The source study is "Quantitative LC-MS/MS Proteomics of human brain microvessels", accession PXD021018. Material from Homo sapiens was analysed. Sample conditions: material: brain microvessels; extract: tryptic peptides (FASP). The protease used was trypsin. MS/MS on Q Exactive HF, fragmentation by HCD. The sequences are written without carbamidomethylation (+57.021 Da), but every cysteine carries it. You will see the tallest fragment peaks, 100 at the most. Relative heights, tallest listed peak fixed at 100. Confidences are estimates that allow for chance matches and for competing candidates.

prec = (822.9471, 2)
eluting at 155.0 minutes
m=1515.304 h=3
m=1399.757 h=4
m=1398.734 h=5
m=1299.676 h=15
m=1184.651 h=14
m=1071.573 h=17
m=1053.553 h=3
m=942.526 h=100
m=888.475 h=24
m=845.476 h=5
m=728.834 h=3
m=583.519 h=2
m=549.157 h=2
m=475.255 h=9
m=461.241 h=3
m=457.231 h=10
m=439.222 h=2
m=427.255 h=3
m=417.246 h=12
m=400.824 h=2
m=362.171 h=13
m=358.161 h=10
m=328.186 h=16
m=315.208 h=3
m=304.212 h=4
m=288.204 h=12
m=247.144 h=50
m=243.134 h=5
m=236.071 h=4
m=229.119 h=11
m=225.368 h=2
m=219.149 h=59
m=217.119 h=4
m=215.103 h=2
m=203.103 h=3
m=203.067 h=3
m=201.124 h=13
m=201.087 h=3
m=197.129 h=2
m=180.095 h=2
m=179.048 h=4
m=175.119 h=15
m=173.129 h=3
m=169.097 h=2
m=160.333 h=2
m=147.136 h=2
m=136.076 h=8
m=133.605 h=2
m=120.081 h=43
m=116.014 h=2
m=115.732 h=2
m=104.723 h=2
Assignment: VFVDLEPTVIDEIR (confident, 99%)
Mods: none
Chemical formula: C75H121N17O24
Precursor mass error: +1.6 ppm
Matched intensity: 81%
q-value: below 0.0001
Source protein: Tubulin alpha-4A chain (TUBA4A, P68366)
Residues: 66-79
Protein's organism: Homo sapiens
Cleavage: one end was not made by the enzyme
Order not fixed by the main ion series: V1-F2, T8-D11
Peaks accounted for: 120.081 -> F immonium, 173.129 -> TV-CO internal, 175.119 -> y1, 201.124 -> TV internal, 215.103 -> VD internal, 219.149 -> a2, 229.119 -> DL internal, 243.134 -> LE internal, 247.144 -> b2, 288.204 -> y2, 328.186 -> VDL internal, 358.161 -> DLE internal, 362.171 -> FVD internal, 417.246 -> y3, 457.231 -> VDLE internal, 461.241 -> b4, 475.255 -> FVDL internal, 845.476 -> y7, 942.526 -> y8, 1053.553 -> y9-H2O, 1071.573 -> y9, 1184.651 -> y10, 1299.676 -> y11, 1398.734 -> y12